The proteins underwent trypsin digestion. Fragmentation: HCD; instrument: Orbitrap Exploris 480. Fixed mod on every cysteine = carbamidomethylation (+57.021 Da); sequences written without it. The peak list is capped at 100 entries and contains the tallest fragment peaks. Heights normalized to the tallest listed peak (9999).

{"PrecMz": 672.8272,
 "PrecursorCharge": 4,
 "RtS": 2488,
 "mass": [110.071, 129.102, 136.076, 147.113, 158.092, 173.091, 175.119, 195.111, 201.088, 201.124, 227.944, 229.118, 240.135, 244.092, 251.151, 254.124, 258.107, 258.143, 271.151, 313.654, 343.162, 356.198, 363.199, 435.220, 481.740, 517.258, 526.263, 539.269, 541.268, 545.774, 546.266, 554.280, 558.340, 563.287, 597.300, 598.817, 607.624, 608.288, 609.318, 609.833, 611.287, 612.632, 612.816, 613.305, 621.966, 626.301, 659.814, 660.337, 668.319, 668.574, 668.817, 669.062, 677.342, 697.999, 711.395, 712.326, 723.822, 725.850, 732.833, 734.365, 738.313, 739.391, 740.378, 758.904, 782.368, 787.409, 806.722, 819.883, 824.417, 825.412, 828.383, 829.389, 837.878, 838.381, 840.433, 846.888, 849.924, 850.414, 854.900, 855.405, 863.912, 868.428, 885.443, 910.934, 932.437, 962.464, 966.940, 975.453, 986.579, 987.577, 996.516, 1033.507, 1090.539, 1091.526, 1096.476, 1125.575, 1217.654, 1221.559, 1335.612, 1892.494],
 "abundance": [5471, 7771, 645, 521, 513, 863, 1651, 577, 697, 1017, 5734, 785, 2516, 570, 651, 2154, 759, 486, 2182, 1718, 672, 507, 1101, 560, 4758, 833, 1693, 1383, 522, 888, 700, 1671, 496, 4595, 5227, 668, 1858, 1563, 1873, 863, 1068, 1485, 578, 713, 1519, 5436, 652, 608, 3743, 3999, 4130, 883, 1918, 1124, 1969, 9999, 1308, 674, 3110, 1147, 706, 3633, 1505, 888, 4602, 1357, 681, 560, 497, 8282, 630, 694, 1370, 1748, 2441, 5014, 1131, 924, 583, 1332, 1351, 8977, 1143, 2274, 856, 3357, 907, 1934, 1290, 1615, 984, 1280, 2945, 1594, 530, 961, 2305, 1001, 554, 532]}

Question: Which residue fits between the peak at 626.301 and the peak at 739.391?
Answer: The interval measures 113.090 and matches leucine or isoleucine (L/I), residue mass 113.084.

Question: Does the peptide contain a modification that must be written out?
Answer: Yes, this peptide has deamidation on N19.

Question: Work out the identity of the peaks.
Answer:
y1: 175.119
y3: 363.199
y4: 526.263
y5: 597.300
y6: 712.326
y7: 825.412
y8: 962.464
y8++: 481.740
y9: 1033.507
y9++: 517.258
y10: 1090.539
y10++: 545.774
y11: 1221.559
y11++: 611.287
y12: 1335.612
y12++: 668.319
y13++: 732.833
y14++: 782.368
y15++: 846.888
y16++: 910.934
y16+++: 607.624
y17++: 975.453
y22+++: 806.722
b2: 271.151
b5: 539.269
b6: 626.301
b6++: 313.654
b7: 739.391
b8: 868.428
b9: 996.516
b10: 1125.575
b10++: 563.287
b11++: 612.816
b12++: 677.342
b13++: 734.365
b16++: 863.912
b17++: 932.437
b17+++: 621.966
b19+++: 697.999
y1-NH3: 158.092
y13-H2O++: 723.822
y15-H2O++: 837.878
y15-NH3++: 838.381
y17-NH3++: 966.940
b2-NH3: 254.124
b6-H2O: 608.288
b8-H2O: 850.414
b10-H2O++: 554.280
b13-NH3++: 725.850
b15-NH3++: 819.883
b16-H2O++: 854.900
b16-NH3++: 855.405
a7: 711.395
a8: 840.433
precursor-NH3++++: 668.574
internal SL: 201.124
internal EV: 229.118
internal EK-H2O: 240.135
internal EN: 244.092
internal HL: 251.151
internal EK: 258.143
internal VEN: 343.162
Imm-H: 110.071
Imm-Y: 136.076
y12++ iso1: 668.817

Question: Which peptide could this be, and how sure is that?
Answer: NRPGNSLEKEVENMGAHLN[+0.9840]AYSTR (firm)

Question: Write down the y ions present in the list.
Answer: y1, y3, y4, y5, y6, y7, y8, y9, y10, y11, y12, y13, y14, y15, y16, y17 and y22.

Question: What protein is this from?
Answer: Cytochrome b-c1 complex subunit 1, mitochondrial (LOC101719627, G5AVL7, Heterocephalus glaber), residues 103 to 126.